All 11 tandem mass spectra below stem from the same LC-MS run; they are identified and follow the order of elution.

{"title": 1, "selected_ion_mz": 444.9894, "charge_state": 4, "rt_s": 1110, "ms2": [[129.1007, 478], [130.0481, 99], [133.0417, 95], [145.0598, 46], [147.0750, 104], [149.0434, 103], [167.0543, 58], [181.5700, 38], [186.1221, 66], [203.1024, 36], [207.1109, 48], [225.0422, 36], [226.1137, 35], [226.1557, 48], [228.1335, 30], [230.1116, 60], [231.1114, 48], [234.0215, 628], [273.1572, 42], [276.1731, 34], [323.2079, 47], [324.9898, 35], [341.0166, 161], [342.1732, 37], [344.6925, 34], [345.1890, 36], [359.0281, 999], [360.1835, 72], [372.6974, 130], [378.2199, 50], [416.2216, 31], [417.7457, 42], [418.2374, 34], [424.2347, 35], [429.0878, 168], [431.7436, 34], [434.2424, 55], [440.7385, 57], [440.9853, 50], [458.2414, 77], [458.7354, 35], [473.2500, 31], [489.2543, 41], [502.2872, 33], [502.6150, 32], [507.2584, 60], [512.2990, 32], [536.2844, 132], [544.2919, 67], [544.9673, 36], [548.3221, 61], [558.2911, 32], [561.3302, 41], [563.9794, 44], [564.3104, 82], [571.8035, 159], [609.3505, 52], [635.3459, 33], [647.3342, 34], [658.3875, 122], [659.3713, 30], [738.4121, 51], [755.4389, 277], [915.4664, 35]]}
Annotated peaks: 755.4389 is y7; 571.8035 is y11++; 536.2844 is y10++; 658.3875 is y6; 147.0750 is y1; 130.0481 is y1-NH3; 133.0417 is imm C(cam); 564.3104 is y16+++ 13C; 458.2414 is y8++; 360.1835 is b4; 544.2919 is b16+++; 507.2584 is b5; 440.7385 is p-NH3++++; 738.4121 is y7-NH3; 378.2199 is y7++; 440.9853 is p-NH3++++ 13C; 323.2079 is int PPK; 145.0598 is b2; 563.9794 is y16+++; 273.1572 is b3; 489.2543 is b5-H2O; 561.3302 is y5; 342.1732 is b4-H2O; 345.1890 is b7-NH3++; 544.9673 is y15+++; 915.4664 is y8; 424.2347 is y12+++; 344.6925 is b7-H2O++; 431.7436 is b9++; 635.3459 is b6; 473.2500 is y13+++; 416.2216 is y4-NH3; 228.1335 is int AGV
Peptide call: SGKSFKAGVC(+57.02)PPKKSAQ, 99%
Order taken from the database: G8-V9, K13-A16

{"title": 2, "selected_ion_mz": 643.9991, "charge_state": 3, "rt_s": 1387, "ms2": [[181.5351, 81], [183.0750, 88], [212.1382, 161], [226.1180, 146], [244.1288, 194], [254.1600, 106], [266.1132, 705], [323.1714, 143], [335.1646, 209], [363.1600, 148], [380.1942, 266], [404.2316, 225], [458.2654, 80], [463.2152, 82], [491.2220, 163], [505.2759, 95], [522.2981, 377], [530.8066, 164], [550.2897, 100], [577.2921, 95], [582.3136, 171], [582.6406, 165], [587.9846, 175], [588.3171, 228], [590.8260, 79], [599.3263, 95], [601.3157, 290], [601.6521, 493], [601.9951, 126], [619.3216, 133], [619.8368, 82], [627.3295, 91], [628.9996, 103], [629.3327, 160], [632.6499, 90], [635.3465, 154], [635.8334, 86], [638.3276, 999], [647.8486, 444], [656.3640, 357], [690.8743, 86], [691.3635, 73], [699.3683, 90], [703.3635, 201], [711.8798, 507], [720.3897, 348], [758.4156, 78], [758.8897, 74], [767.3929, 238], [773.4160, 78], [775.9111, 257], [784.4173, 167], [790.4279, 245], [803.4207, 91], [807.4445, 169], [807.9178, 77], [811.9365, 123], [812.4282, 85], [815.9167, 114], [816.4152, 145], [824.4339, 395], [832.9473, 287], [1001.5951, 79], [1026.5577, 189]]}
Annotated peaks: 638.3276 is p-NH3+++; 266.1132 is b3; 711.8798 is y13-NH3++; 647.8486 is y12-NH3++; 824.4339 is y15-NH3++; 522.2981 is y9-NH3++; 656.3640 is y12++; 720.3897 is y13++; 832.9473 is y15++; 380.1942 is int GPPQ; 775.9111 is y14-NH3++; 790.4279 is y7-NH3; 588.3171 is y16+++ 13C; 404.2316 is y7++; 244.1288 is y2; 587.9846 is y16+++; 807.4445 is y7; 784.4173 is y14++; 530.8066 is y9++; 491.2220 is b5; 363.1600 is b4; 226.1180 is y2-H2O; 323.1714 is int PPQ; 254.1600 is int PR; 590.8260 is y10-NH3++
Peptide call: (-17.03)-QGPPQQGGHPRPPRGRPQ, 90%
Order taken from the database: Q1-G2, G7-H9, P10-R11, P12-R16, P17-Q18

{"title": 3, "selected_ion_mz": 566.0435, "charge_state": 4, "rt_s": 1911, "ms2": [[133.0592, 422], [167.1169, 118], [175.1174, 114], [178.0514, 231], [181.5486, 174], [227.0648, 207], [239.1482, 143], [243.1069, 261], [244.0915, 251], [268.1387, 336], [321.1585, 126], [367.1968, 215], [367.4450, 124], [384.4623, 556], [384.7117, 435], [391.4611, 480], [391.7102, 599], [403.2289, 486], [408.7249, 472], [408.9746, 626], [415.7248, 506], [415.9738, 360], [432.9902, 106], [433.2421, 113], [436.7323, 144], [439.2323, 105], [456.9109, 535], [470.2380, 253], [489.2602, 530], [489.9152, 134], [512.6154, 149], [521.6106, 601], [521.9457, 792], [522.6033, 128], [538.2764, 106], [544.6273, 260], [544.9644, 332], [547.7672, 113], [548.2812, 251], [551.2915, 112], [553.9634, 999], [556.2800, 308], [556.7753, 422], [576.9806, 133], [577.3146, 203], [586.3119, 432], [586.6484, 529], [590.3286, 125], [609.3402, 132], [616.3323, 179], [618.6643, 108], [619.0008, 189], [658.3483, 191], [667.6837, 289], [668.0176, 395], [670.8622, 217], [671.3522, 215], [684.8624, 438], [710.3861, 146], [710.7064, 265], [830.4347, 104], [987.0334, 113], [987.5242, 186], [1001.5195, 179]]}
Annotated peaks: 553.9634 is b15+++; 521.9457 is b14+++ 13C; 521.6106 is b14+++; 456.9109 is b12+++; 489.2602 is b13+++; 586.6484 is b16+++ 13C; 684.8624 is b12++; 586.3119 is b16+++; 133.0592 is y1; 668.0176 is b18+++ 13C; 268.1387 is b2; 667.6837 is b18+++; 243.1069 is y2-H2O; 470.2380 is int PPFQ; 244.0915 is y2-NH3; 619.0008 is b17+++ 13C; 616.3323 is b11++; 710.3861 is b19+++; 618.6643 is b17+++; 538.2764 is b10++; 439.2323 is int PPPF; 830.4347 is b15++
Peptide call: (-17.03)-QRPPKPGGHHRHPPPPPFQN, 99%
Order taken from the database: Q1-R2, P3-H10

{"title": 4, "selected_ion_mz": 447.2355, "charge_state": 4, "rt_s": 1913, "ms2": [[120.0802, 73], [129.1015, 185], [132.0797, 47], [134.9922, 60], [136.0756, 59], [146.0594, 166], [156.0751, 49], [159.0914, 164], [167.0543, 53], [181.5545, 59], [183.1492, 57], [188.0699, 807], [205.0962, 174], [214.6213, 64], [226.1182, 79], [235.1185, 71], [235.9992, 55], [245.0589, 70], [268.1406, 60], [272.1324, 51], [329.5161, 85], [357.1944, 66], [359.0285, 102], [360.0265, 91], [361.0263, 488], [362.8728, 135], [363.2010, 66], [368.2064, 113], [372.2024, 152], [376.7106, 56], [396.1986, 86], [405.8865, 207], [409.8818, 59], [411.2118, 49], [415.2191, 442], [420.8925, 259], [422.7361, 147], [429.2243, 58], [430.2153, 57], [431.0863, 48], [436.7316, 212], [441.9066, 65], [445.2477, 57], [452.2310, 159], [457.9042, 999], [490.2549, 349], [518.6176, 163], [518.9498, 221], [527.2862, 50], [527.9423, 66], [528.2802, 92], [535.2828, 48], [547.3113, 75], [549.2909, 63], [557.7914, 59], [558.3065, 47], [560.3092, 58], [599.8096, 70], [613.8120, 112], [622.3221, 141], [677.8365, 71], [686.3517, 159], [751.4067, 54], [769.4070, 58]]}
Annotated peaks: 457.9042 is b11+++; 415.2191 is b10+++; 490.2549 is b12+++; 436.7316 is b7-NH3++; 205.0962 is y1; 159.0914 is imm W; 686.3517 is b11++; 372.2024 is b9+++; 622.3221 is b10++; 368.2064 is b6-NH3++; 613.8120 is b10-NH3++; 528.2802 is b13+++ 13C; 329.5161 is b8+++; 226.1182 is int PQ; 235.1185 is int HP; 677.8365 is b11-NH3++; 527.9423 is b13+++; 214.6213 is b3++; 549.2909 is b9-NH3++; 557.7914 is b9++; 445.2477 is b7++; 376.7106 is b6++; 272.1324 is b2; 411.2118 is b3-NH3
Peptide call: RDRPARHPQEQPLW, 99%
Order taken from the database: R1-D2, P4-R6

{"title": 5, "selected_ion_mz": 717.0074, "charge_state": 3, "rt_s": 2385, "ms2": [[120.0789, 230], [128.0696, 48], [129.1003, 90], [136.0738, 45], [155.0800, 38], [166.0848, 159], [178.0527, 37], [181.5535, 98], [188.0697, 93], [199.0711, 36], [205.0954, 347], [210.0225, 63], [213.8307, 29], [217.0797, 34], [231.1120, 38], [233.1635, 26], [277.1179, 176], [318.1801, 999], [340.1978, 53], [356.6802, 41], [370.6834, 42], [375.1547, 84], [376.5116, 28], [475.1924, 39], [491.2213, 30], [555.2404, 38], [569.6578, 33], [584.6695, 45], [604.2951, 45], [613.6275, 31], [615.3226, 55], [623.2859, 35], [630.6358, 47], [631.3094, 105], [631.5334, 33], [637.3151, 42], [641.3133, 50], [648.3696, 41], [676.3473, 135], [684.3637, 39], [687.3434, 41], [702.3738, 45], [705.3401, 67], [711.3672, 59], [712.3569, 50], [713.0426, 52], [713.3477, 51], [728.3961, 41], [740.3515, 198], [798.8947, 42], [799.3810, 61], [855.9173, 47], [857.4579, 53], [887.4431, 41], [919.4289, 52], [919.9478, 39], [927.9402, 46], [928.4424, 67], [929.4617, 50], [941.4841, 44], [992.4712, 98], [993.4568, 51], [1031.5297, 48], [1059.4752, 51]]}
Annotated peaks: 120.0789 is imm F; 740.3515 is b8; 277.1179 is y2-H2O; 166.0848 is y1; 676.3473 is b8-CH4SO; 992.4712 is b20++; 928.4424 is b19++ 13C; 705.3401 is y13++; 615.3226 is int PGGKQF; 340.1978 is int PGGK; 919.4289 is b19-NH3++; 855.9173 is b17++; 927.9402 is b19++; 604.2951 is b13++; 798.8947 is b16++; 370.6834 is b8++; 887.4431 is b11-CH4SO
Peptide call: GKGM(+15.99)HGGVPGGKQFIENGSEF, 90%
Order taken from the database: G1-V8, P9-Q13, F14-E16, G18-S19

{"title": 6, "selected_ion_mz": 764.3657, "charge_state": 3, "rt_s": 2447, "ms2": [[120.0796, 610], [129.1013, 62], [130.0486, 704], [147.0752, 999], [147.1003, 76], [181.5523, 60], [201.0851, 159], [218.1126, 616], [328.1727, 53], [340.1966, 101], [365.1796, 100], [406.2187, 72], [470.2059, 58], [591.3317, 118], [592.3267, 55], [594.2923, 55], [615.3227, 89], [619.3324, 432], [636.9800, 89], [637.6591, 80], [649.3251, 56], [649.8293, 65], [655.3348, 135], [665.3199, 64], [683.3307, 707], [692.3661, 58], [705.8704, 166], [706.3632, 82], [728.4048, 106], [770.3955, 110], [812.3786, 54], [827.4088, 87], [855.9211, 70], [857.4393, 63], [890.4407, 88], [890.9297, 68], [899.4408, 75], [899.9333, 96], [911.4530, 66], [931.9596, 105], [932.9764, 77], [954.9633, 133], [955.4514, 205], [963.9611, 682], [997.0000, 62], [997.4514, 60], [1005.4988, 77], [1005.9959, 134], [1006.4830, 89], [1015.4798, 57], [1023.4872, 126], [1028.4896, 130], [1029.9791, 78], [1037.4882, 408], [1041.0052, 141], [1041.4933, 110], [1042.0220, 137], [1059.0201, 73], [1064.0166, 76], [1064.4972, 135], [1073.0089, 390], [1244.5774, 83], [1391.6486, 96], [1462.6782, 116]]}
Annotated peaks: 147.0752 is y1; 683.3307 is b7; 130.0486 is y1-NH3; 963.9611 is b19++; 218.1126 is y2; 120.0796 is imm F; 619.3324 is b7-CH4SO; 1037.4882 is b20++; 1073.0089 is b21++; 955.4514 is b19-NH3++; 705.8704 is b14++; 201.0851 is y2-NH3; 655.3348 is a7; 1064.4972 is b21-NH3++; 954.9633 is b19-H2O++; 1028.4896 is b20-H2O++; 770.3955 is b15++; 340.1966 is int PGGK; 365.1796 is y3; 615.3227 is int PGGKQF; 890.4407 is b18-H2O++; 827.4088 is b16++; 1005.4988 is b11-NH3; 1064.0166 is b21-H2O++; 899.4408 is b18++; 406.2187 is b4-CH4SO; 855.9211 is b17++; 890.9297 is b18-NH3++; 911.4530 is y18++; 649.8293 is b13++ 13C; 665.3199 is b7-H2O; 649.3251 is b13++
Peptide call: KGM(+15.99)HGGVPGGKQFIENGSEFAQ, 98%
Order taken from the database: K1-H4, G5-V7, P8-F13

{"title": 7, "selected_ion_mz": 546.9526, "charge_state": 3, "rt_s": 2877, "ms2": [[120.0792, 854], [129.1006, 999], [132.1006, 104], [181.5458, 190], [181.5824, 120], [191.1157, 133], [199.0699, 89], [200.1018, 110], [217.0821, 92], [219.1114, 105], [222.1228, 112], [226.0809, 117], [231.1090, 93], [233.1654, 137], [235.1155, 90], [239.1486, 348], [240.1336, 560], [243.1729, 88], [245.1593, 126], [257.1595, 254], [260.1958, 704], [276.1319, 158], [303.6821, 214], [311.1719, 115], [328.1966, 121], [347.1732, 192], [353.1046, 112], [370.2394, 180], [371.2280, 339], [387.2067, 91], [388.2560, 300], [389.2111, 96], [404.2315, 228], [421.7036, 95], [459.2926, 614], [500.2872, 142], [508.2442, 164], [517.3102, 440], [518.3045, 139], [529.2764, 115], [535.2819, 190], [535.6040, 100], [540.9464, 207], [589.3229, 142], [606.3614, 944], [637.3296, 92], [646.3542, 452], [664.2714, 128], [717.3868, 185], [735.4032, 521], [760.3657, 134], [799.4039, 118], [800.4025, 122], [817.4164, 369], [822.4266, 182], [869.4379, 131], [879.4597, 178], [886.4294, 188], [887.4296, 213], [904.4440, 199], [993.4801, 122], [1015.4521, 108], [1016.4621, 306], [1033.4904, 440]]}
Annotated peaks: 606.3614 is y5; 120.0792 is b2-H2O++; 260.1958 is y2; 459.2926 is y4; 240.1336 is b2-NH3; 735.4032 is y6; 646.3542 is b5; 517.3102 is b4; 1033.4904 is b9; 817.4164 is b7; 239.1486 is b2-H2O; 371.2280 is y3-NH3; 1016.4621 is b9-NH3; 388.2560 is y3; 257.1595 is b2; 404.2315 is b3; 303.6821 is y5++; 887.4296 is b8-NH3; 540.9464 is p-H2O+++; 904.4440 is b8; 886.4294 is b8-H2O; 717.3868 is y6-H2O; 822.4266 is y7; 879.4597 is y8; 508.2442 is b9-H2O++; 276.1319 is int QF; 589.3229 is y5-NH3; 500.2872 is b4-NH3; 191.1157 is int FA-CO; 800.4025 is b7-NH3; 328.1966 is int AQK; 799.4039 is b7-H2O; 200.1018 is int AQ; 219.1114 is int FA; 132.1006 is y1; 217.0821 is int SE; 387.2067 is b3-NH3; 199.0699 is int SE-H2O; 243.1729 is y2-NH3
Peptide call: KQFIENGSEFAQKL, 99%
Order taken from the database: K1-Q2

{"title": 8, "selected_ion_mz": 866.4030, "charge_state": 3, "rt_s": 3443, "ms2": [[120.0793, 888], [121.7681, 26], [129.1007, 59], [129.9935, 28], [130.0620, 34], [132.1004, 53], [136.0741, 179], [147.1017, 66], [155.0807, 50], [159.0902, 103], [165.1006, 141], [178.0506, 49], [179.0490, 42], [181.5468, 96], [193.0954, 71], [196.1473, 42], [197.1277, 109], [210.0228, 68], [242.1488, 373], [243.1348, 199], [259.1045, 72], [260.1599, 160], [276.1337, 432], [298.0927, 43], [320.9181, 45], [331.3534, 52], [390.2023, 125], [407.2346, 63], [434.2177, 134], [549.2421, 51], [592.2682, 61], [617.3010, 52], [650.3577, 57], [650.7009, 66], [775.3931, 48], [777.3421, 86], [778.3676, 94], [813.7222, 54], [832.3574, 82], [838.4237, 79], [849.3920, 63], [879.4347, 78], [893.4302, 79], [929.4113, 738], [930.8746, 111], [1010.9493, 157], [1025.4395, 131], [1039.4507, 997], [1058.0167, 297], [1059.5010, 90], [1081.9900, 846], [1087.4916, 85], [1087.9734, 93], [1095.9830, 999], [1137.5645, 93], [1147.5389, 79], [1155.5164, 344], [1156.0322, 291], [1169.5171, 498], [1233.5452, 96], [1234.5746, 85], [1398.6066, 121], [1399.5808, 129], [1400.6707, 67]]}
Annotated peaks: 1095.9830 is b20++; 1039.4507 is b19++; 120.0793 is imm F; 929.4113 is b17++; 1169.5171 is b21++; 276.1337 is int FQ; 242.1488 is y2-H2O; 1155.5164 is b10; 243.1348 is y2-NH3; 136.0741 is imm Y; 260.1599 is y2; 1010.9493 is b18++; 390.2023 is y3-NH3; 1398.6066 is b13; 1233.5452 is b22++; 1087.4916 is b20-NH3++; 193.0954 is a2; 407.2346 is y3; 132.1004 is y1
Peptide call: GYNTRATNYNAGDRSTDYGIFQI, 90%
Order taken from the database: G1-N10, A11-D13, R14-D17

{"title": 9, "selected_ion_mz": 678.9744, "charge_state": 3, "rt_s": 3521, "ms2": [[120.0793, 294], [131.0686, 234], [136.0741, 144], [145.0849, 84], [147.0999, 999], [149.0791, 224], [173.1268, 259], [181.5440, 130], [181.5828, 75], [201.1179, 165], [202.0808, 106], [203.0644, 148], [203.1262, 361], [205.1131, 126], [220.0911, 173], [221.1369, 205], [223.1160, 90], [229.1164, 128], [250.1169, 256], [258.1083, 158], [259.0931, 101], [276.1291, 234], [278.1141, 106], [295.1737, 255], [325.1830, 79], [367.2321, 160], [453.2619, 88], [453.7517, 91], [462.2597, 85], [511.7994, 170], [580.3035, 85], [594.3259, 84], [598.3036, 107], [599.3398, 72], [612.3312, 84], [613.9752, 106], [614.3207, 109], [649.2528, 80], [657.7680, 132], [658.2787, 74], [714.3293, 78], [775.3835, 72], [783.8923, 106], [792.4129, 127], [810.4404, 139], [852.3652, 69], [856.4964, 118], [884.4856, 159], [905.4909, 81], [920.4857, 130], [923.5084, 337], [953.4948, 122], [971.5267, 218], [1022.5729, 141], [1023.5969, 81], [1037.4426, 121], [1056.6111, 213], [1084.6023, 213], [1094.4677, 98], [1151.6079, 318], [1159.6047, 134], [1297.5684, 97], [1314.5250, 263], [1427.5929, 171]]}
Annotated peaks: 120.0793 is imm F; 1314.5250 is b12; 250.1169 is a2; 220.0911 is y2; 1427.5929 is b13; 203.0644 is y2-NH3; 136.0741 is imm Y; 657.7680 is b12++; 202.0808 is y2-H2O; 278.1141 is b2; 1094.4677 is b10; 649.2528 is b12-NH3++
Peptide call: NYNAGDRSTDYGIFQINS, 90%
Order taken from the database: N1-Y2, N3-D10, Y11-G12, F14-I16, N17-S18

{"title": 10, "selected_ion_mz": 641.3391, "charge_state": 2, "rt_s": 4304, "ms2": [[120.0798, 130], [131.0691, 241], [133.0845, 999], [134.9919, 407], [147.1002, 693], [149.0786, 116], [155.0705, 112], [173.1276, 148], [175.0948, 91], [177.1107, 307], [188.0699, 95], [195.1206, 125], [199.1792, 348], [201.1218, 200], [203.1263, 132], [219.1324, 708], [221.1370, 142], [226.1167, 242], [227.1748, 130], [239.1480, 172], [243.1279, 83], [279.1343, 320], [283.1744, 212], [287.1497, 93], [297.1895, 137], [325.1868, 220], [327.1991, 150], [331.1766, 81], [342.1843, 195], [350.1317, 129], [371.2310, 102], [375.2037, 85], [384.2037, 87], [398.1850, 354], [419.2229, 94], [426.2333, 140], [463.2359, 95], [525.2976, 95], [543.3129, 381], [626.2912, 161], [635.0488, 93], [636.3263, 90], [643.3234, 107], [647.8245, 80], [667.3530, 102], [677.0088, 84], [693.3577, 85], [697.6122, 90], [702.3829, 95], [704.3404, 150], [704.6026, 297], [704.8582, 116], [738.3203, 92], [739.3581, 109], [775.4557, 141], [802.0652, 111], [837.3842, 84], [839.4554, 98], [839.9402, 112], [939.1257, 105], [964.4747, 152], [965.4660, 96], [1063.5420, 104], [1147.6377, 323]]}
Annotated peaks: 219.1324 is y2; 543.3129 is y6; 199.1792 is a2; 226.1167 is int PGA; 325.1868 is int PGAV; 201.1218 is y2-H2O; 964.4747 is b9; 426.2333 is int PGAVT; 120.0798 is imm F; 227.1748 is b2; 350.1317 is int SDF; 739.3581 is b6; 1063.5420 is b10; 371.2310 is y4-H2O; 525.2976 is y6-H2O
Peptide call: LISDFYPGAVTV, 90%
Order taken from the database: S3-Y6, P7-A9, T11-V12

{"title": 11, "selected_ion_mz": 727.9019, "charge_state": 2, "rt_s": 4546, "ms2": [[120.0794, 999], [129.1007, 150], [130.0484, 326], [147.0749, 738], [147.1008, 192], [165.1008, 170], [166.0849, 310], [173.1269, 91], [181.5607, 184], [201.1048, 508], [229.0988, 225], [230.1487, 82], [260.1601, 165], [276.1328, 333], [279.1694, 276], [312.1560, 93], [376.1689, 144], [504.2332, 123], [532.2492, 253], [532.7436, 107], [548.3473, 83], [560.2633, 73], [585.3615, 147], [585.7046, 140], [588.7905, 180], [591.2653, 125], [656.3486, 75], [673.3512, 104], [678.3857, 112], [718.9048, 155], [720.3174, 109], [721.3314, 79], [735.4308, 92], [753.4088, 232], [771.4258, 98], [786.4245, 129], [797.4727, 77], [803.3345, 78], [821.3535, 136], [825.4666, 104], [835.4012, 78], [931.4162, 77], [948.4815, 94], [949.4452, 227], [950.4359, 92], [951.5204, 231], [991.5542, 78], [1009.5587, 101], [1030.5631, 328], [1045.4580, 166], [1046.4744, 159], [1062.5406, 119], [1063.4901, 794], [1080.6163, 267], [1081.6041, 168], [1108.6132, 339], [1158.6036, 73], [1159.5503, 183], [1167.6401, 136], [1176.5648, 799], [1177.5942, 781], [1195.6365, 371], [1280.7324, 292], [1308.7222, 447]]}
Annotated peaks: 120.0794 is imm F; 147.0749 is y1; 1308.7222 is b12; 1195.6365 is b11; 1108.6132 is b10; 1030.5631 is y9; 130.0484 is y1-NH3; 1280.7324 is a12; 1080.6163 is a10; 260.1601 is y2; 718.9048 is p-H2O++; 678.3857 is b6; 825.4666 is b7; 1009.5587 is b9; 312.1560 is b3; 991.5542 is b9-H2O
Peptide call: (-17.03)-QLSLPRFPSVSLQ, 99%
Order taken from the database: Q1-S3, P5-R6, P8-S9

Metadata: Source species: Homo sapiens. Experimental condition: material: tear fluid; extract: endogenous peptides (10 kDa filtrate). Enzyme field: none; sample not digested. Recorded with HCD fragmentation (instrument: Orbitrap Eclipse).